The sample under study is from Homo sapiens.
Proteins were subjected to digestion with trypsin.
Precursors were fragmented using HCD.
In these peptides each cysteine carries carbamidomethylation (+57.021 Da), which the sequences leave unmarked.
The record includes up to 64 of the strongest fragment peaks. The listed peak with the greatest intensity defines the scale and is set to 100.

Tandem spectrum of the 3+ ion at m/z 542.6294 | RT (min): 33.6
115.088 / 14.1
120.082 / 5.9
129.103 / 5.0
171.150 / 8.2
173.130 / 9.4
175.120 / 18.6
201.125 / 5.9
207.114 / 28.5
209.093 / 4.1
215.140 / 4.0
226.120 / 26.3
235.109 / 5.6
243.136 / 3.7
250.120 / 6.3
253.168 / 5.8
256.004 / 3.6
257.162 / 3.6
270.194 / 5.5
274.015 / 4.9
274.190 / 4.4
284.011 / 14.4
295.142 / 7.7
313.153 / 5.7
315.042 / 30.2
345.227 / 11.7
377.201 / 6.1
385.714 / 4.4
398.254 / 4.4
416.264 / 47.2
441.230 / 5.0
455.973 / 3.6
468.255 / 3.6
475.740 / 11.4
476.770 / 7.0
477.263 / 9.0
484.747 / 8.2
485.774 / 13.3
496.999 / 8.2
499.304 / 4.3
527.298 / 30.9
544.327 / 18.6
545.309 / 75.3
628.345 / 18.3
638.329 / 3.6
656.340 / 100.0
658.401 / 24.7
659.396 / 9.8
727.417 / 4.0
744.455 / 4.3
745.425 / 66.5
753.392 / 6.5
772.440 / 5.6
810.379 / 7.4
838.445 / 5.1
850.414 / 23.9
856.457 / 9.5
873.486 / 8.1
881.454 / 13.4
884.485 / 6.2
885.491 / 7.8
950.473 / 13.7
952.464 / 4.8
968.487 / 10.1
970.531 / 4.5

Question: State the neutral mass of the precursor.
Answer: Multiplying (m/z − 1.00728) by 3 gives a neutral mass of 1624.866 Da.

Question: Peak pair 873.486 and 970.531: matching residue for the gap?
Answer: The peaks are 97.045 apart, matching proline (P) with residue mass 97.053.

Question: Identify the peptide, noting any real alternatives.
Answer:
* LRQEEPQSLQ(deam)AAVR (prob. 99%)

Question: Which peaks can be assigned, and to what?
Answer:
| m/z | ion |
|---|---|
| 656.340 | b5 |
| 545.309 | y5 |
| 745.425 | y7 |
| 416.264 | y4 |
| 527.298 | b4 |
| 226.120 | int PQ |
| 175.120 | y1 |
| 628.345 | a5 |
| 950.473 | b8-18 |
| 881.454 | b7 |
| 485.774 | y9^2 |
| 345.227 | y3 |
| 475.740 | b8-18^2 |
| 968.487 | b8 |
| 856.457 | y8-17 |
| 173.130 | int SL-28 |
| 477.263 | y9-17^2 |
| 484.747 | b8^2 |
| 873.486 | y8 |
| 295.142 | int PQS-18 |
| 476.770 | y9-18^2 |
| 753.392 | b6 |
| 377.201 | b6^2 |
| 201.125 | int SL |
| 253.168 | b2-17 |
| 313.153 | int PQS |
| 270.194 | b2 |
| 441.230 | b7^2 |
| 970.531 | y9 |
| 398.254 | b3 |
| 274.190 | y2 |
| 499.304 | a4 |
| 727.417 | y7-18 |
| 215.140 | int LQ(deam)-28 |
| 243.136 | int LQ(deam) |
| 257.162 | y2-17 |
| 638.329 | b5-18 |

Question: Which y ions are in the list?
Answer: y1, y2, y3, y4, y5, y7, y8 and y9.

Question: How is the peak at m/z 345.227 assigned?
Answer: The m/z 345.227 peak is y3, meaning the last 3 residues (AVR), charge 1+.